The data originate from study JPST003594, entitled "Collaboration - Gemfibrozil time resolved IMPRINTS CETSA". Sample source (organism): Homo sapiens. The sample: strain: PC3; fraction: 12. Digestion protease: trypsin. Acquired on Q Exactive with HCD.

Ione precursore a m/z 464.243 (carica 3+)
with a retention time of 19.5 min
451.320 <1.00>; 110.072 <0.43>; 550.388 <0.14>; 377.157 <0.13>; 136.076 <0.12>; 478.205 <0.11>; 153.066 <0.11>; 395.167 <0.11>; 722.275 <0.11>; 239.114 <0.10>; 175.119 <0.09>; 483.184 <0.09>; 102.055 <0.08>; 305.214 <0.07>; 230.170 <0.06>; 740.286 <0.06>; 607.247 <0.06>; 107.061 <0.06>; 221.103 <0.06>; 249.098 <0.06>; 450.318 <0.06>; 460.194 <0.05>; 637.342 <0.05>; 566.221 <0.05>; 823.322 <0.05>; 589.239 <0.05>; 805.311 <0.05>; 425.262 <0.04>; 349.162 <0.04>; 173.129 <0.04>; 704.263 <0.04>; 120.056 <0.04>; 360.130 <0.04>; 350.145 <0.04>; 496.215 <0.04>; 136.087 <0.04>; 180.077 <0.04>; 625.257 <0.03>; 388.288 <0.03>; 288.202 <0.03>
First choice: EQHTEDTVK(tmtpro)
Probability: 99%
Formula: C52[13C]7H96N14[15N]2O22; Explained intensity: 69%; Bonds covered: 6 of 8; Source protein: Leucine-rich repeat flightless-interacting protein 1 (LRRFIP1, Q32MZ4)
Explained peaks: y1 +K(tmtpro) (451.320) | y2 +V (550.388) | b3 +EQH (395.167) | b4 +T (496.215) | b5 +E (625.257) | b6 +D (740.286) | b3-18 (377.157) | b4-18 (478.205) | b5-18 (607.247) | b6-18 (722.275) | b7-18 (823.322) | a1 (102.055) | internal HT-18 (221.103) | internal HT (239.114) | internal HTED (483.184) | H immonium (110.072) | cleaved tag (305.214)